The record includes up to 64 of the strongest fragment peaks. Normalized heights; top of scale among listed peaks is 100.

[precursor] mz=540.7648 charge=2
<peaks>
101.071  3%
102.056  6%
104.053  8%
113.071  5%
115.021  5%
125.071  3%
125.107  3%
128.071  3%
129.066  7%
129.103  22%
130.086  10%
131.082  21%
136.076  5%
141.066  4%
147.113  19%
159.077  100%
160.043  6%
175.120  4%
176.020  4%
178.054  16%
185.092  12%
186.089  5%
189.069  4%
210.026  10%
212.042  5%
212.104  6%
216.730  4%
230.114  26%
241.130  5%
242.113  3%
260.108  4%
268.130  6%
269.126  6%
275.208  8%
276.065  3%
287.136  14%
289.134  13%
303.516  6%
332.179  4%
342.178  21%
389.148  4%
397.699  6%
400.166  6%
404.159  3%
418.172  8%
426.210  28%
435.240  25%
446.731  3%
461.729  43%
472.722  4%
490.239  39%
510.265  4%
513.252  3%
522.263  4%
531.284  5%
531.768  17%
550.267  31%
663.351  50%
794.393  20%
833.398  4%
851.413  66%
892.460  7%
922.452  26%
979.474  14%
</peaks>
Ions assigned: b2 = 159.077 | y7 = 851.413 | y5 = 663.351 | y8++ = 461.729 | y9++ = 490.239 | y4 = 550.267 | y7++ = 426.210 | y8 = 922.452 | b3 = 230.114 | y3 = 435.240 | y1-H2O = 129.103 | a2 = 131.082 | y6 = 794.393 | y1 = 147.113 | y9 = 979.474 | b4 = 287.136 | int. C[+57.0215]K = 289.134 | y1-NH3 = 130.086 | y2 = 275.208 | imm. M = 104.053 | b5 = 418.172 | int. GA = 129.066 | y6++ = 397.699 | b4-H2O = 269.126 | b5-H2O = 400.166 | b3-H2O = 212.104 | int. GAG = 186.089 | y7-H2O = 833.398 | int. GM = 189.069 | int. LDC[+57.0215] = 389.148 | y5++ = 332.179 | int. AGM = 260.108 | b2-H2O = 141.066 | int. DC[+57.0215]K = 404.159 | b6-H2O = 513.252 | int. DC[+57.0215] = 276.065 | int. GA-CO = 101.071
First choice: TGAGMLDC[+57.0215]KK
Assignment confidence: high
Modified residues: carbamidomethylation on C8
Calculated monoisotopic mass: 1079.5104 Da
Bonds covered: 9 of 9
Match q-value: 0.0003
Measured neutral mass: 1079.515 Da
Order not shown by the fragments: none

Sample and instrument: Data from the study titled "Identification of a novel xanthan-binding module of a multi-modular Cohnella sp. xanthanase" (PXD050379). The material is from Cohnella sp. The protease used was trypsin. Recorded with HCD fragmentation (instrument: Q Exactive HF).